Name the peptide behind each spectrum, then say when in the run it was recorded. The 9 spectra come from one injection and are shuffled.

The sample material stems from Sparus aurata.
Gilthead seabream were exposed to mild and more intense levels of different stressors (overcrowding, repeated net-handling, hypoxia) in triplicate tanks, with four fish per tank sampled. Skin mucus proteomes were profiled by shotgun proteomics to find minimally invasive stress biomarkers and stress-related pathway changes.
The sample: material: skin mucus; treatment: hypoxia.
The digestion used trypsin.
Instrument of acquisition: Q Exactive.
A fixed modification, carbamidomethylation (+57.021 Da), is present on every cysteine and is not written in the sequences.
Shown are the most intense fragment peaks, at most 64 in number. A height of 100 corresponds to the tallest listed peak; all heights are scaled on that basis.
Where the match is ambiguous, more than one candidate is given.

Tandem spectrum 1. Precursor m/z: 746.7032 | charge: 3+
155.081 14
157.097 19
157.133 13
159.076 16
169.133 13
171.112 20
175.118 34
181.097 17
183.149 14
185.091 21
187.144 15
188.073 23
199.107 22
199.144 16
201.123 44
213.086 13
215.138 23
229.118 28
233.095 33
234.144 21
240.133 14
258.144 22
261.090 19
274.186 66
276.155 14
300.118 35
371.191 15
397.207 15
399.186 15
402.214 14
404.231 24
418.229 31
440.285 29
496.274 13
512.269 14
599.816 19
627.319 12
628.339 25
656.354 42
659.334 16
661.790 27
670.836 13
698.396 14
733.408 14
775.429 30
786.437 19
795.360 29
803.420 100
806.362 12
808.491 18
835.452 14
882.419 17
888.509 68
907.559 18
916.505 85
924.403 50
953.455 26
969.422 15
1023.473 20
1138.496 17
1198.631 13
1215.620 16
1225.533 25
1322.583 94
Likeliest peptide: GRPITMFIPSDVENYEDVR
Confidence: confident, 99%
Annotation:
155.081 14 unknown
157.097 19 unknown
157.133 13 unknown
159.076 16 unknown
169.133 13 unknown
171.112 20 unknown
175.118 34 y1
181.097 17 unknown
183.149 14 unknown
185.091 21 unknown
187.144 15 unknown
188.073 23 unknown
199.107 22 unknown
199.144 16 unknown
201.123 44 unknown
213.086 13 unknown
215.138 23 unknown
229.118 28 unknown
233.095 33 unknown
234.144 21 unknown
240.133 14 unknown
258.144 22 unknown
261.090 19 unknown
274.186 66 y2
276.155 14 unknown
300.118 35 internal-PSD
371.191 15 unknown
397.207 15 unknown
399.186 15 internal-PSDV
402.214 14 b7²⁺
404.231 24 unknown
418.229 31 unknown
440.285 29 unknown
496.274 13 unknown
512.269 14 unknown
599.816 19 unknown
627.319 12 unknown
628.339 25 unknown
656.354 42 b6
659.334 16 unknown
661.790 27 y11²⁺
670.836 13 unknown
698.396 14 unknown
733.408 14 unknown
775.429 30 a7
786.437 19 unknown
795.360 29 y6
803.420 100 b7
806.362 12 unknown
808.491 18 unknown
835.452 14 unknown
882.419 17 unknown
888.509 68 a8
907.559 18 unknown
916.505 85 b8
924.403 50 y7
953.455 26 unknown
969.422 15 unknown
1023.473 20 y8
1138.496 17 y9
1198.631 13 unknown
1215.620 16 b11
1225.533 25 y10
1322.583 94 y11
Retention time: 122.0 min

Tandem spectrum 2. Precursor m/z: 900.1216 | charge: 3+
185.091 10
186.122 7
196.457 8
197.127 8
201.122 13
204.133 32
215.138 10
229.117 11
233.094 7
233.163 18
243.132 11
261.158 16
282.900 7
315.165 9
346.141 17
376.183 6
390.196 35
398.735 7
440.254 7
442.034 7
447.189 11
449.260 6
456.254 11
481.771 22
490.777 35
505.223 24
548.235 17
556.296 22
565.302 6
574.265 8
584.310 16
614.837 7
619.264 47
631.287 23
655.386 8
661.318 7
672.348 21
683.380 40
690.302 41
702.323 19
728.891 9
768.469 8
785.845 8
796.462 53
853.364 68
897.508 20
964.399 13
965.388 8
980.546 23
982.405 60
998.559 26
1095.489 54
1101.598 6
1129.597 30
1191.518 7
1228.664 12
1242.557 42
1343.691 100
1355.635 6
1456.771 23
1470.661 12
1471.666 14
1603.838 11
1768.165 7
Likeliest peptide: ARLDQVITTMVDIFLEYANDGEGK
Confidence: confident, 99%
Annotation:
185.091 10 unknown
186.122 7 y2-H2O
196.457 8 unknown
197.127 8 internal-IT-H2O
201.122 13 internal-LD-CO
204.133 32 y2
215.138 10 internal-IT
229.117 11 internal-LD
233.094 7 internal-TM
233.163 18 internal-IF-CO
243.132 11 internal-LE
261.158 16 internal-IF
282.900 7 unknown
315.165 9 y3-H2O
346.141 17 internal-MVD
376.183 6 internal-DIF
390.196 35 y4
398.735 7 b7²⁺
440.254 7 b8-H2O²⁺
442.034 7 unknown
447.189 11 internal-TMVD
449.260 6 b8²⁺
456.254 11 b4
481.771 22 unknown
490.777 35 b9-H2O²⁺
505.223 24 y5
548.235 17 unknown
556.296 22 b10-H2O²⁺
565.302 6 b10²⁺
574.265 8 unknown
584.310 16 b5
614.837 7 b11²⁺
619.264 47 y6
631.287 23 unknown
655.386 8 a6
661.318 7 unknown
672.348 21 b12²⁺
683.380 40 b6
690.302 41 y7
702.323 19 unknown
728.891 9 b13²⁺
768.469 8 a7
785.845 8 unknown
796.462 53 b7
853.364 68 y8
897.508 20 b8
964.399 13 y9-H2O
965.388 8 unknown
980.546 23 b9-H2O
982.405 60 y9
998.559 26 b9
1095.489 54 y10
1101.598 6 a10
1129.597 30 b10
1191.518 7 unknown
1228.664 12 b11
1242.557 42 y11
1343.691 100 b12
1355.635 6 y12
1456.771 23 b13
1470.661 12 y13
1471.666 14 y13 isotope
1603.838 11 b14
1768.165 7 unknown
Retention time: 158.1 min

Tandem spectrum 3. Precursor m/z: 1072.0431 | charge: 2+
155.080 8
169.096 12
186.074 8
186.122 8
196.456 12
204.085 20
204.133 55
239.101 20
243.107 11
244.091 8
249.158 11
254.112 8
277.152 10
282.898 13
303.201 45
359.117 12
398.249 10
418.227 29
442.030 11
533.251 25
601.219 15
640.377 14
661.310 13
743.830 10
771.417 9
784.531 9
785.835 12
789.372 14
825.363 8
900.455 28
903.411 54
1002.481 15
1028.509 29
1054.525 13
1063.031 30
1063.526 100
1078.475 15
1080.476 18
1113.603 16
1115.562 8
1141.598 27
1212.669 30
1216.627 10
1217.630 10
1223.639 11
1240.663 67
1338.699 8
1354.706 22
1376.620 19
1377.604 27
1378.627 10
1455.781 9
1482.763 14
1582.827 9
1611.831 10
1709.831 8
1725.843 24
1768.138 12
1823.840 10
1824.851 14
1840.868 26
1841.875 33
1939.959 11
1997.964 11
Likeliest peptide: QLRLEMEQLVNQQDDVGK
Confidence: confident, 99%
Annotation:
155.080 8 unknown
169.096 12 unknown
186.074 8 unknown
186.122 8 y2-H2O
196.456 12 unknown
204.085 20 unknown
204.133 55 y2
239.101 20 unknown
243.107 11 internal-NQ
244.091 8 internal-QD
249.158 11 unknown
254.112 8 unknown
277.152 10 unknown
282.898 13 unknown
303.201 45 y3
359.117 12 internal-QDD
398.249 10 b3
418.227 29 y4
442.030 11 unknown
533.251 25 y5
601.219 15 unknown
640.377 14 b5
661.310 13 y6
743.830 10 unknown
771.417 9 b6
784.531 9 unknown
785.835 12 unknown
789.372 14 y7
825.363 8 unknown
900.455 28 b7
903.411 54 y8
1002.481 15 y9
1028.509 29 b8
1054.525 13 unknown
1063.031 30 prec-H2O²⁺
1063.526 100 prec-NH3²⁺
1078.475 15 unknown
1080.476 18 unknown
1113.603 16 a9
1115.562 8 y10
1141.598 27 b9
1212.669 30 a10
1216.627 10 unknown
1217.630 10 unknown
1223.639 11 b10-NH3
1240.663 67 b10
1338.699 8 unknown
1354.706 22 b11
1376.620 19 unknown
1377.604 27 unknown
1378.627 10 unknown
1455.781 9 unknown
1482.763 14 b12
1582.827 9 unknown
1611.831 10 unknown
1709.831 8 unknown
1725.843 24 b14
1768.138 12 unknown
1823.840 10 b15-NH3
1824.851 14 b15-NH3 isotope
1840.868 26 b15
1841.875 33 b15 isotope
1939.959 11 b16
1997.964 11 y17-NH3
Retention time: 104.9 min

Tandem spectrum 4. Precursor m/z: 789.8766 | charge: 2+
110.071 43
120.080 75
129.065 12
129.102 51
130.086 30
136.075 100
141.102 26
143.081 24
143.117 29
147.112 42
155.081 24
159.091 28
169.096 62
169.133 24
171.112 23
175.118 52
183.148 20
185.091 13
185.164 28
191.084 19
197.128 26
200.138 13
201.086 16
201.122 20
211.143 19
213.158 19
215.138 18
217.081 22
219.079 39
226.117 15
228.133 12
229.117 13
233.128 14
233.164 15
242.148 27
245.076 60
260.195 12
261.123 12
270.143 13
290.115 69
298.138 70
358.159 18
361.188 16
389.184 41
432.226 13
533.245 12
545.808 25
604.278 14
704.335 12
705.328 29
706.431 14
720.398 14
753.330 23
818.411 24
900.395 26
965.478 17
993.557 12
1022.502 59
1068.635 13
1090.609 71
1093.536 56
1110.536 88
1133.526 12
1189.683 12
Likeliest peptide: DELQAGFITAGWDR
Confidence: fairly confident, 90%
Annotation:
110.071 43 unknown
120.080 75 imm. F
129.065 12 unknown
129.102 51 unknown
130.086 30 unknown
136.075 100 unknown
141.102 26 unknown
143.081 24 unknown
143.117 29 unknown
147.112 42 unknown
155.081 24 unknown
159.091 28 imm. W
169.096 62 unknown
169.133 24 unknown
171.112 23 unknown
175.118 52 y1
183.148 20 unknown
185.091 13 unknown
185.164 28 unknown
191.084 19 unknown
197.128 26 unknown
200.138 13 unknown
201.086 16 unknown
201.122 20 unknown
211.143 19 unknown
213.158 19 unknown
215.138 18 unknown
217.081 22 a2
219.079 39 unknown
226.117 15 unknown
228.133 12 unknown
229.117 13 unknown
233.128 14 unknown
233.164 15 unknown
242.148 27 unknown
245.076 60 b2
260.195 12 unknown
261.123 12 unknown
270.143 13 unknown
290.115 69 unknown
298.138 70 unknown
358.159 18 b3
361.188 16 unknown
389.184 41 unknown
432.226 13 unknown
533.245 12 y4
545.808 25 unknown
604.278 14 y5
704.335 12 unknown
705.328 29 y6
706.431 14 unknown
720.398 14 unknown
753.330 23 unknown
818.411 24 y7
900.395 26 unknown
965.478 17 y8
993.557 12 unknown
1022.502 59 y9
1068.635 13 unknown
1090.609 71 unknown
1093.536 56 y10
1110.536 88 unknown
1133.526 12 unknown
1189.683 12 unknown
Retention time: 129.5 min

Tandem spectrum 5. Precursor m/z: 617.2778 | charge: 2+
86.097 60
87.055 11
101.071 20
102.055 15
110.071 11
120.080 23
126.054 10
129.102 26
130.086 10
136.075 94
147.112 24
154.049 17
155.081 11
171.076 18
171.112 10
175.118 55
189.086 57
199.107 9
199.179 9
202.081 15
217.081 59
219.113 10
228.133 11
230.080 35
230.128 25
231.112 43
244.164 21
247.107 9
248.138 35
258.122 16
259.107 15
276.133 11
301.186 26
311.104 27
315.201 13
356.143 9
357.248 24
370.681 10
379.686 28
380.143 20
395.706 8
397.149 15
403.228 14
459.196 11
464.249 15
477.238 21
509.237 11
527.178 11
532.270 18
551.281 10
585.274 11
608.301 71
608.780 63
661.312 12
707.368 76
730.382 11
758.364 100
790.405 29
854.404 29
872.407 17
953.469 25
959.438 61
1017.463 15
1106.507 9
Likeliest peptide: SEYM(ox)VGSYGPK
Confidence: confident, 99%
Annotation:
86.097 60 unknown
87.055 11 unknown
101.071 20 unknown
102.055 15 imm. E
110.071 11 unknown
120.080 23 unknown
126.054 10 unknown
129.102 26 y1-H2O
130.086 10 y1-NH3
136.075 94 imm. Y
147.112 24 y1
154.049 17 unknown
155.081 11 unknown
171.076 18 unknown
171.112 10 unknown
175.118 55 unknown
189.086 57 a2
199.107 9 unknown
199.179 9 unknown
202.081 15 unknown
217.081 59 b2
219.113 10 unknown
228.133 11 unknown
230.080 35 unknown
230.128 25 unknown
231.112 43 unknown
244.164 21 y2
247.107 9 unknown
248.138 35 unknown
258.122 16 unknown
259.107 15 unknown
276.133 11 unknown
301.186 26 y3
311.104 27 unknown
315.201 13 unknown
356.143 9 unknown
357.248 24 unknown
370.681 10 unknown
379.686 28 unknown
380.143 20 b3
395.706 8 unknown
397.149 15 unknown
403.228 14 unknown
459.196 11 unknown
464.249 15 y4
477.238 21 y9-CH4SO²⁺
509.237 11 y9²⁺
527.178 11 b4
532.270 18 unknown
551.281 10 y5
585.274 11 prec-CH4SO²⁺
608.301 71 y6
608.780 63 unknown
661.312 12 unknown
707.368 76 y7
730.382 11 unknown
758.364 100 unknown
790.405 29 y8-CH4SO
854.404 29 y8
872.407 17 unknown
953.469 25 y9-CH4SO
959.438 61 unknown
1017.463 15 y9
1106.507 9 unknown
Retention time: 41.9 min

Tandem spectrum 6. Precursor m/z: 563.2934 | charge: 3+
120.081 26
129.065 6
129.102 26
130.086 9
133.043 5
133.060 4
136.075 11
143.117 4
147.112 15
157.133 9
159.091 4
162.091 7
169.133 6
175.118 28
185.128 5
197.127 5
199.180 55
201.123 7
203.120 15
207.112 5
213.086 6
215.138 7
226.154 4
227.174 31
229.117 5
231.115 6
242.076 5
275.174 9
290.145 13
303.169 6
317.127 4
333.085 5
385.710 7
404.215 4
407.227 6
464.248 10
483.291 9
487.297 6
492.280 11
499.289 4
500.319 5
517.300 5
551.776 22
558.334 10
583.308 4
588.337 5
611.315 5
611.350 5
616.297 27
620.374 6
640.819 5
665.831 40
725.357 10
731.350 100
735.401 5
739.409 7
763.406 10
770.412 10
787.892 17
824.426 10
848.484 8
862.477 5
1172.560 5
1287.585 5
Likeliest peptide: LLMVEGELERVEDR
Confidence: confident, 99%
Annotation:
120.081 26 unknown
129.065 6 unknown
129.102 26 unknown
130.086 9 unknown
133.043 5 unknown
133.060 4 unknown
136.075 11 unknown
143.117 4 unknown
147.112 15 unknown
157.133 9 unknown
159.091 4 unknown
162.091 7 unknown
169.133 6 unknown
175.118 28 y1
185.128 5 unknown
197.127 5 unknown
199.180 55 a2
201.123 7 internal-VE-CO
203.120 15 internal-MV-CO
207.112 5 unknown
213.086 6 unknown
215.138 7 unknown
226.154 4 unknown
227.174 31 b2
229.117 5 internal-VE
231.115 6 internal-MV
242.076 5 unknown
275.174 9 unknown
290.145 13 y2
303.169 6 unknown
317.127 4 unknown
333.085 5 unknown
385.710 7 unknown
404.215 4 unknown
407.227 6 unknown
464.248 10 unknown
483.291 9 unknown
487.297 6 unknown
492.280 11 unknown
499.289 4 unknown
500.319 5 unknown
517.300 5 unknown
551.776 22 y9²⁺
558.334 10 unknown
583.308 4 unknown
588.337 5 unknown
611.315 5 unknown
611.350 5 unknown
616.297 27 y10²⁺
620.374 6 unknown
640.819 5 unknown
665.831 40 y11²⁺
725.357 10 unknown
731.350 100 y12²⁺
735.401 5 unknown
739.409 7 unknown
763.406 10 unknown
770.412 10 unknown
787.892 17 y13²⁺
824.426 10 unknown
848.484 8 unknown
862.477 5 unknown
1172.560 5 unknown
1287.585 5 unknown
Retention time: 100.9 min

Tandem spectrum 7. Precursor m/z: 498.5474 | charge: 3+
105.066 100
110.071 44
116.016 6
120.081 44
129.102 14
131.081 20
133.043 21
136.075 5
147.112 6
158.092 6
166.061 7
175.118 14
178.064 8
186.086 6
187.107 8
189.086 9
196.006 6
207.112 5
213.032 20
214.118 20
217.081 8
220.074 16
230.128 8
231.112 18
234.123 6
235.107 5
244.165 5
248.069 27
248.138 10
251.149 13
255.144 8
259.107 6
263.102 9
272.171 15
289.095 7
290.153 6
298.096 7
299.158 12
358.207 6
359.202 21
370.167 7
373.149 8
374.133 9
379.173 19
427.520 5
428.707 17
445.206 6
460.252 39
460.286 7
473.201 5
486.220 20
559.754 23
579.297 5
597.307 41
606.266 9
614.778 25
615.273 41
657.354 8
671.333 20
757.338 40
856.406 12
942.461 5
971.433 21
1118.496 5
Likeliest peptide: SCQFDVCHTSPR
Confidence: confident, 99%
Annotation:
105.066 100 unknown
110.071 44 imm. H
116.016 6 unknown
120.081 44 imm. F
129.102 14 unknown
131.081 20 unknown
133.043 21 imm. C(cam)
136.075 5 unknown
147.112 6 unknown
158.092 6 y1-NH3
166.061 7 unknown
175.118 14 y1
178.064 8 unknown
186.086 6 unknown
187.107 8 unknown
189.086 9 internal-TS
196.006 6 unknown
207.112 5 unknown
213.032 20 unknown
214.118 20 unknown
217.081 8 unknown
220.074 16 a2
230.128 8 unknown
231.112 18 unknown
234.123 6 unknown
235.107 5 internal-FD-CO
244.165 5 unknown
248.069 27 b2
248.138 10 unknown
251.149 13 unknown
255.144 8 y2-NH3
259.107 6 unknown
263.102 9 internal-FD
272.171 15 y2
289.095 7 internal-CQ
290.153 6 y5-H2O²⁺
298.096 7 internal-CH
299.158 12 y5²⁺
358.207 6 unknown
359.202 21 y3
370.167 7 y6-H2O²⁺
373.149 8 unknown
374.133 9 unknown
379.173 19 y6²⁺
427.520 5 unknown
428.707 17 y7²⁺
445.206 6 unknown
460.252 39 y4
460.286 7 unknown
473.201 5 unknown
486.220 20 y8²⁺
559.754 23 y9²⁺
579.297 5 y5-H2O
597.307 41 y5
606.266 9 unknown
614.778 25 y10-H2O²⁺
615.273 41 y10-NH3²⁺
657.354 8 unknown
671.333 20 unknown
757.338 40 y6
856.406 12 y7
942.461 5 unknown
971.433 21 y8
1118.496 5 y9
Retention time: 29.5 min

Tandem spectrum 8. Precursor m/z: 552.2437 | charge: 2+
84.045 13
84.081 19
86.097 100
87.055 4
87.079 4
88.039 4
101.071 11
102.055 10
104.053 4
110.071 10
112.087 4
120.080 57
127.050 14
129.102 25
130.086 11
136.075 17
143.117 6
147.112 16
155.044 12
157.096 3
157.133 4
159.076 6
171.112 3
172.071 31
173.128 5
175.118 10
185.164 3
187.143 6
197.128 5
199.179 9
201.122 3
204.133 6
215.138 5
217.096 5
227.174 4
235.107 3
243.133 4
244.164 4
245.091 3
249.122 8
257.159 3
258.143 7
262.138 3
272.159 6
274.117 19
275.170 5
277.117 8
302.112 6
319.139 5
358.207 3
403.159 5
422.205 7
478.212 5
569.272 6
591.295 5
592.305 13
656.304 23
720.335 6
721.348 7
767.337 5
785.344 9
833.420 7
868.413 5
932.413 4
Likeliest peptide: GNFESFM(ox)QK
Confidence: confident, 99%
Annotation:
84.045 13 imm. E-H2O
84.081 19 imm. K-NH3
86.097 100 unknown
87.055 4 imm. N
87.079 4 unknown
88.039 4 unknown
101.071 11 imm. Q
102.055 10 imm. E
104.053 4 imm. M
110.071 10 unknown
112.087 4 unknown
120.080 57 imm. F
127.050 14 unknown
129.102 25 y1-H2O
130.086 11 y1-NH3
136.075 17 unknown
143.117 6 unknown
147.112 16 y1
155.044 12 b2-NH3
157.096 3 unknown
157.133 4 unknown
159.076 6 unknown
171.112 3 unknown
172.071 31 b2
173.128 5 unknown
175.118 10 unknown
185.164 3 unknown
187.143 6 unknown
197.128 5 unknown
199.179 9 unknown
201.122 3 unknown
204.133 6 unknown
215.138 5 unknown
217.096 5 unknown
227.174 4 unknown
235.107 3 unknown
243.133 4 unknown
244.164 4 unknown
245.091 3 unknown
249.122 8 unknown
257.159 3 y2-H2O
258.143 7 y2-NH3
262.138 3 unknown
272.159 6 unknown
274.117 19 unknown
275.170 5 y2
277.117 8 unknown
302.112 6 b3-NH3
319.139 5 b3
358.207 3 y3-CH4SO
403.159 5 unknown
422.205 7 y3
478.212 5 unknown
569.272 6 y4
591.295 5 unknown
592.305 13 y5-CH4SO
656.304 23 y5
720.335 6 unknown
721.348 7 y6-CH4SO
767.337 5 y6-H2O
785.344 9 y6
833.420 7 unknown
868.413 5 y7-CH4SO
932.413 4 y7
Probable second peptide in the scan: TGLLEISEDK, charge 2, m/z 552.79; its peaks: 159.076 (b2), 262.138 (y2), 272.159 (b3), 478.212 (y4), 591.295 (y5), 720.335 (y6), 833.420 (y7)
Retention time: 68.0 min

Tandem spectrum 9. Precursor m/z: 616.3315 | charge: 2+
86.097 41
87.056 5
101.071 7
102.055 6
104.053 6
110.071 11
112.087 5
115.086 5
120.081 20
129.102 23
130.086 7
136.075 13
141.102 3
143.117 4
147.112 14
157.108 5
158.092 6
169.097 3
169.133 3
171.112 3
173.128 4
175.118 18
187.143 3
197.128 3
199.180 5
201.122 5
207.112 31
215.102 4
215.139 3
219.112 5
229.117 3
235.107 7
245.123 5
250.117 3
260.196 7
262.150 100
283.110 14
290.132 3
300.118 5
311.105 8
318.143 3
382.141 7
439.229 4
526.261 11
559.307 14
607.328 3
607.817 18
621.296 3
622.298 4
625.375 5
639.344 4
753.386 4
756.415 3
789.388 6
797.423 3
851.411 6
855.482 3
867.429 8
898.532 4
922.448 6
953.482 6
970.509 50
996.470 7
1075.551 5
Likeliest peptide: RGLAINMVDSR
Confidence: confident, 99%
Annotation:
86.097 41 imm. L/I
87.056 5 imm. N
101.071 7 unknown
102.055 6 unknown
104.053 6 imm. M
110.071 11 unknown
112.087 5 imm. R-NH3
115.086 5 unknown
120.081 20 unknown
129.102 23 unknown
130.086 7 unknown
136.075 13 unknown
141.102 3 unknown
143.117 4 internal-GL-CO
147.112 14 unknown
157.108 5 y1-H2O
158.092 6 y1-NH3
169.097 3 unknown
169.133 3 unknown
171.112 3 internal-GL
173.128 4 unknown
175.118 18 y1
187.143 3 unknown
197.128 3 unknown
199.180 5 unknown
201.122 5 unknown
207.112 31 unknown
215.102 4 internal-VD
215.139 3 unknown
219.112 5 unknown
229.117 3 unknown
235.107 7 unknown
245.123 5 y2-NH3
250.117 3 unknown
260.196 7 unknown
262.150 100 y2
283.110 14 unknown
290.132 3 unknown
300.118 5 unknown
311.105 8 unknown
318.143 3 unknown
382.141 7 unknown
439.229 4 unknown
526.261 11 unknown
559.307 14 unknown
607.328 3 prec-H2O²⁺
607.817 18 prec-NH3²⁺
621.296 3 unknown
622.298 4 unknown
625.375 5 b6
639.344 4 unknown
753.386 4 unknown
756.415 3 b7
789.388 6 unknown
797.423 3 unknown
851.411 6 unknown
855.482 3 b8
867.429 8 unknown
898.532 4 unknown
922.448 6 unknown
953.482 6 b9-NH3
970.509 50 b9
996.470 7 unknown
1075.551 5 y10
Probable second peptide in the scan: SFENNLSTYR, charge 2, m/z 615.79; its peaks: 235.107 (b2), 439.229 (y3), 526.261 (y4), 639.344 (y5), 753.386 (y6), 867.429 (y7), 996.470 (y8)
Retention time: 55.2 min